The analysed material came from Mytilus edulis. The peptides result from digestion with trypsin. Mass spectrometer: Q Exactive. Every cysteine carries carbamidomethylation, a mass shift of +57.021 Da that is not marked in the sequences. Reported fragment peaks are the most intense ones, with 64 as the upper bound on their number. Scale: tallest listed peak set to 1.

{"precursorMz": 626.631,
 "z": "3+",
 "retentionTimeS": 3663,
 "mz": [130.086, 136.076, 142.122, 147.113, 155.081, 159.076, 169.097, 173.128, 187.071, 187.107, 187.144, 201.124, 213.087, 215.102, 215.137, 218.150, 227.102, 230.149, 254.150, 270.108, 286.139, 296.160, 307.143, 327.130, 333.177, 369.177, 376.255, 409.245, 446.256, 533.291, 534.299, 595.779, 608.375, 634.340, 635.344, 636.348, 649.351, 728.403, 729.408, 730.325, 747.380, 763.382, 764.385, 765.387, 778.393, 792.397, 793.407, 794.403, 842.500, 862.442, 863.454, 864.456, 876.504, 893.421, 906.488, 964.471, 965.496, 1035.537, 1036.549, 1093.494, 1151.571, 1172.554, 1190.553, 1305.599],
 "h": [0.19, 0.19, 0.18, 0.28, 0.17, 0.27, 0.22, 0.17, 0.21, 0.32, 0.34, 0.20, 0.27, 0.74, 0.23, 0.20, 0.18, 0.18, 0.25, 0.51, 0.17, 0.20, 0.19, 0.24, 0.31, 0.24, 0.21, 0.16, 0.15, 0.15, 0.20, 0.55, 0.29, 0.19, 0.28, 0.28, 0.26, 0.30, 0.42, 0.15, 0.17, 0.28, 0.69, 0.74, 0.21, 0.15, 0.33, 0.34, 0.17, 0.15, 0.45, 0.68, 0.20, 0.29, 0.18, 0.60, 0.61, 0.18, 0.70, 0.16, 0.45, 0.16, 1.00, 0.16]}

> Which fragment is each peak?
y1+ +K (147.113), y3+ +TK (376.255), y6+ +TGD (649.351), y7+ +E (778.393), y8+ +D (893.421), y10+ +EA (1093.494), y11+ +P (1190.553), y11++ (595.779), y14++ +GPD (730.325), b2+ +IT (215.137), y1-NH3+ (130.086), b3-H2O+ (254.150), a2+ (187.144), internal-GPD (270.108)

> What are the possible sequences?
ITGFGPDPEADETGDTKK (confidence 0.99)

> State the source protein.
CSK (MEDL_34443, A0A8S3SHB1), residues 636 to 653.